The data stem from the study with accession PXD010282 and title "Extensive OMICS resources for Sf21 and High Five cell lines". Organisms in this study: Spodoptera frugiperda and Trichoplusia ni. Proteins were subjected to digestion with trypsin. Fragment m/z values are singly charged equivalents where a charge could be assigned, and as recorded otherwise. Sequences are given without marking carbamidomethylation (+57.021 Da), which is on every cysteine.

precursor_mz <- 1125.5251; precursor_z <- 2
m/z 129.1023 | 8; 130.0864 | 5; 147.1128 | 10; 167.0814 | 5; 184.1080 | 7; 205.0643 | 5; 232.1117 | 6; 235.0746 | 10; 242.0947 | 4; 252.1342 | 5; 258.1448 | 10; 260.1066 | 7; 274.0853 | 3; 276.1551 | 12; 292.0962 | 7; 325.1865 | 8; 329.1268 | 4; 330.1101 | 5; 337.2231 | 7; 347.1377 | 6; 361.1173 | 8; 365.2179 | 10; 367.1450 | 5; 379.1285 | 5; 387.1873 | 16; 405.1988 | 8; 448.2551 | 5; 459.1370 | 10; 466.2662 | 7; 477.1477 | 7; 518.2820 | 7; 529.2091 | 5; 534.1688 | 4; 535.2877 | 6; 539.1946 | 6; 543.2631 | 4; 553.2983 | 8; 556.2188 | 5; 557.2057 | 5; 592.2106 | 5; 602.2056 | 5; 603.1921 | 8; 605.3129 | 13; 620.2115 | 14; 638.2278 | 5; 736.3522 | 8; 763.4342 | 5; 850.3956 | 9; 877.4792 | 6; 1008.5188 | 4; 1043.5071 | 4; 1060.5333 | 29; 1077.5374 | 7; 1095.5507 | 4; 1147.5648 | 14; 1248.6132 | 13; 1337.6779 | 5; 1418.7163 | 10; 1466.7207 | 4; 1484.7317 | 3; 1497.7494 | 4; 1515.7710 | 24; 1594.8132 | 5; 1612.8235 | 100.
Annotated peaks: {"y1": 147.1128, "y2": 276.1551, "y3": 405.1988, "y4": 518.2820, "y5": 605.3129, "y6": 736.3522, "y7": 850.3956, "y9": 1060.5333, "y10": 1147.5648, "y11": 1248.6132, "y13": 1418.7163, "y14": 1515.7710, "y15": 1612.8235, "b2": 260.1066, "b3": 347.1377, "b6": 638.2278, "y1-H2O": 129.1023, "y1-NH3": 130.0864, "y2-H2O": 258.1448, "y3-H2O": 387.1873, "y9-NH3": 1043.5071, "y14-H2O": 1497.7494, "y15-H2O": 1594.8132, "b2-H2O": 242.0947, "b3-H2O": 329.1268, "b3-NH3": 330.1101, "b4-NH3": 477.1477, "b5-NH3": 534.1688, "b6-H2O": 620.2115, "a2": 232.1117, "internal-M[+15.9949]G": 205.0643, "internal-SM[+15.9949]": 235.0746, "internal-PPG": 252.1342, "internal-SM[+15.9949]G-H2O": 274.0853, "internal-SM[+15.9949]G": 292.0962, "internal-PLN": 325.1865, "internal-PPGL": 365.2179, "internal-SM[+15.9949]GS": 379.1285, "internal-PPGLT": 466.2662, "internal-PLNMS": 543.2631, "internal-PPGLTS": 553.2983}
Best candidate: QMSM[+15.9949]GSPPGLTSPLNMSIEEK - secure, 99%
Molecular formula: C93H156N24O34S3
Matched intensity: 77%
Bonds covered: 15 of 20
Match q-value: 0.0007
Observed mass: 2249.036 Da
Stretches of unproven order: Q1-M2, M4-S6, G9-L10, P13-L14